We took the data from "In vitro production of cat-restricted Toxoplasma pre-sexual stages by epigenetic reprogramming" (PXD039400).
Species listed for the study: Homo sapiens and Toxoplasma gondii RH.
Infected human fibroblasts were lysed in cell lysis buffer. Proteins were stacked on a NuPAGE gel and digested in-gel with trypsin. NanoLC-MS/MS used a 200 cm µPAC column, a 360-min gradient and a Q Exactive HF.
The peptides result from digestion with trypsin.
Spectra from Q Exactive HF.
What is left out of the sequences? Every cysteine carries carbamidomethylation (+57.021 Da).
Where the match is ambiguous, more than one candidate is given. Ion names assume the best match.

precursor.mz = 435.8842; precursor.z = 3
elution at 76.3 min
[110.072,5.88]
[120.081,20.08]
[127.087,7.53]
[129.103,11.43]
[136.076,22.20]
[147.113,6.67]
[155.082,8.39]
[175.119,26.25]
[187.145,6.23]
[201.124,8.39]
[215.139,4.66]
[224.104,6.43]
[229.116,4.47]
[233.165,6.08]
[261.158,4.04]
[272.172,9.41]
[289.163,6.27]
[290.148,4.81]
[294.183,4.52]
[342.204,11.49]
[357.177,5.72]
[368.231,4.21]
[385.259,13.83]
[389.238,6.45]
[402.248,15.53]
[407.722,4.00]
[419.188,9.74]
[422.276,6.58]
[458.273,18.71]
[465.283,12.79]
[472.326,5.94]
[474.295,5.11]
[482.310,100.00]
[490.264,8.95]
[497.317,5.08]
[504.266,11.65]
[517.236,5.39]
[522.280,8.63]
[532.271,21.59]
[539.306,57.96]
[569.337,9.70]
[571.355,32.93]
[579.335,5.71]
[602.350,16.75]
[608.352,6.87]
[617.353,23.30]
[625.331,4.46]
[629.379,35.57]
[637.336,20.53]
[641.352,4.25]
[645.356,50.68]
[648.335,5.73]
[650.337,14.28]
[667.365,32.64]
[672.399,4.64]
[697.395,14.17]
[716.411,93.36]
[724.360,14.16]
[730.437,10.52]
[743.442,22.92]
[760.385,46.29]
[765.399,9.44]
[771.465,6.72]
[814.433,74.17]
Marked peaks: 175.119: y1, 289.163: y2, 402.248: y3, 539.306: y4, 667.365: y5, 814.433: y6, 407.722: y6 2+, 522.280: y4-NH3, 650.337: y5-NH3, 110.072: Imm-H, 120.081: Imm-F, 136.076: Imm-Y
Proposed sequence: DGYGVFQHLNR (high)
Error: +3.5 ppm
Share of listed intensity explained: 27%
Cleavages seen: 6 of 10
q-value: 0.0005
Order not shown by the fragments: D1-V5